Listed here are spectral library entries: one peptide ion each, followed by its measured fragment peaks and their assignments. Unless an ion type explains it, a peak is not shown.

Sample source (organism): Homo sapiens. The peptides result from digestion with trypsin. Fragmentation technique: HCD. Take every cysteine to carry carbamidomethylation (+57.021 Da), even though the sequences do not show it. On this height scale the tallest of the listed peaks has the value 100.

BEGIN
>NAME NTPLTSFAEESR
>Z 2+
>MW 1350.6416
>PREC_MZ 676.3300
#Product m/z;INTENSITY;annotation
175.120;4.4;y1
183.150;42.2;internal PL-28
188.104;35.2;a2
211.146;28.6;internal PL
216.099;25.3;b2
262.152;7.2;y2
294.186;4.2;internal TPL-18
312.194;6.9;internal TPL
520.241;6.3;y4
559.784;30.0;y10-18^2+
568.788;74.2;y10^2+
591.274;8.7;y5
667.329;21.8;prec-18^2+
738.350;19.6;y6
825.382;43.8;y7
926.431;90.0;y8
1039.516;30.0;y9
1136.571;100.0;y10
END
Estimated confidence: probable, 90%

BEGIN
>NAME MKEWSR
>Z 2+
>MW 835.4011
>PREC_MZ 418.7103
#Product m/z;INTENSITY;annotation
158.094;1.3;y1-17
159.092;2.8;imm. W
175.120;9.5;y1
243.118;2.7;b2-17
245.126;3.6;y2-17
260.145;7.8;b2
262.151;6.0;y2
344.676;9.0;y5-17^2+
353.189;16.4;y5^2+
389.187;6.0;b3
448.232;31.8;y3
559.264;10.3;y4-18
577.275;100.0;y4
705.371;32.1;y5
END
Estimated confidence: confident, 99%

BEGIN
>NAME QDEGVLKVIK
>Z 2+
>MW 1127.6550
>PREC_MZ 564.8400
#Product m/z;INTENSITY;annotation
129.104;42.6;y1-18
130.088;19.1;y1-17
147.114;39.3;y1
187.073;12.0;internal EG
226.084;12.3;b2-18
227.068;16.4;b2-17
242.188;18.1;y2-18
244.095;12.6;b2
260.199;28.3;y2
341.257;10.9;y3-18
359.268;16.6;y3
378.774;8.7;y7^2+
413.134;19.2;b4-17
426.239;10.7;b8-18^2+
434.291;13.1;y8-18^2+
487.365;15.9;y4
511.219;10.4;b5-18
512.205;19.9;b5-17
555.835;86.3;prec-18^2+
556.330;100.0;prec-17^2+
600.450;34.4;y5
624.303;9.4;b6-18
625.291;9.7;b6-17
752.398;11.1;b7-18
756.541;26.0;y7
852.456;20.2;b8-17
885.589;19.9;y8
965.541;9.1;b9-17
1000.614;10.3;y9
END
Estimated confidence: confident, 99%